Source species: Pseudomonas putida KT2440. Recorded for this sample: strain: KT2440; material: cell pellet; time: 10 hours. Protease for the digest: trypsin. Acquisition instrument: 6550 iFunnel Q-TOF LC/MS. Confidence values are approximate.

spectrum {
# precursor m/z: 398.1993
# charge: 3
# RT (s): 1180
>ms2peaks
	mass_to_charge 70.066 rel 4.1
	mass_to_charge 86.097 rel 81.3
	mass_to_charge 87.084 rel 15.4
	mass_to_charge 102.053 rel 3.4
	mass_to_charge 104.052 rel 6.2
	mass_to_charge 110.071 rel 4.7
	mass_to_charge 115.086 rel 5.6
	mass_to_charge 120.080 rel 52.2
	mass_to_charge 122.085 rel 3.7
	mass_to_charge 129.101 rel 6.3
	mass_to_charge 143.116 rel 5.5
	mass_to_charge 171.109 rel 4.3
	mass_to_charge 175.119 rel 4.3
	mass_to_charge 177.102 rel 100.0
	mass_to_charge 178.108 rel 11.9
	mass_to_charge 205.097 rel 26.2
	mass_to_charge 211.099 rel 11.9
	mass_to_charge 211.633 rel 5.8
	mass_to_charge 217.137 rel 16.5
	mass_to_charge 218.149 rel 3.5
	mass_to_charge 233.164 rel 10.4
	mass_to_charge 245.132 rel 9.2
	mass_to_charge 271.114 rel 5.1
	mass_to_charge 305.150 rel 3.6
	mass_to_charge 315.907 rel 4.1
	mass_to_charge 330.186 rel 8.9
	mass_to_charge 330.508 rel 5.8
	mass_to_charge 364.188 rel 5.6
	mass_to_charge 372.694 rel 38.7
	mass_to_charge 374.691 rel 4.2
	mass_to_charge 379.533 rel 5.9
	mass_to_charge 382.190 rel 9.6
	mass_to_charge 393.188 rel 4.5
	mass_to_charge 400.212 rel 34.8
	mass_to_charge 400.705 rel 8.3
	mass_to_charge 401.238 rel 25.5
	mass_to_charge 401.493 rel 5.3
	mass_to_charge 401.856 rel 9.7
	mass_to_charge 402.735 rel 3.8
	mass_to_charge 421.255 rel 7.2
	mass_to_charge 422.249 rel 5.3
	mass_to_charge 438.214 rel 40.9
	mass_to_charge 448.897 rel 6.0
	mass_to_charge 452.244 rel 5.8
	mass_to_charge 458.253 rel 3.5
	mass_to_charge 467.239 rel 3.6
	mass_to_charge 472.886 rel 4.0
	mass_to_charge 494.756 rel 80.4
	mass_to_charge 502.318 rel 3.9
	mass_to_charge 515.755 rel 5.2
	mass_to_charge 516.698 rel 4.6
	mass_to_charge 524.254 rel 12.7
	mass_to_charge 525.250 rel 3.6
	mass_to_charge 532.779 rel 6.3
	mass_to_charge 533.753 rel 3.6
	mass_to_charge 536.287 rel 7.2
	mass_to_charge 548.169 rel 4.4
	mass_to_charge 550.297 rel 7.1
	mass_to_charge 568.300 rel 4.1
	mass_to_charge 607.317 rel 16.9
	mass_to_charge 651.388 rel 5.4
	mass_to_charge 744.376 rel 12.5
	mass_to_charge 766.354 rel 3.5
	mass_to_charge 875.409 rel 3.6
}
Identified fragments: y1 +R 175.12 | y3 +FV 421.26 | y4 +D 536.29 | y5 +A 607.32 | y6 +H 744.38 | y6++ 372.69 | y7 +M 875.41 | y7++ 438.21 | y8++ +I 494.76 | y9++ +F 568.30 | b2 +GF 205.10 | a2 177.10 | internal IM-CO 217.14 | internal IM 245.13 | internal IMH 382.19 | immonium L/I 86.10 | immonium M 104.05 | immonium H 110.07 | immonium F 120.08
Plausible peptides:
1. GFIMHADFVR | 99%
Calculated mass: 1191.5859 Da | Error: -8.2 ppm | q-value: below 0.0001 | Protein's organism: Pseudomonas putida | Measured neutral mass: 1191.576 Da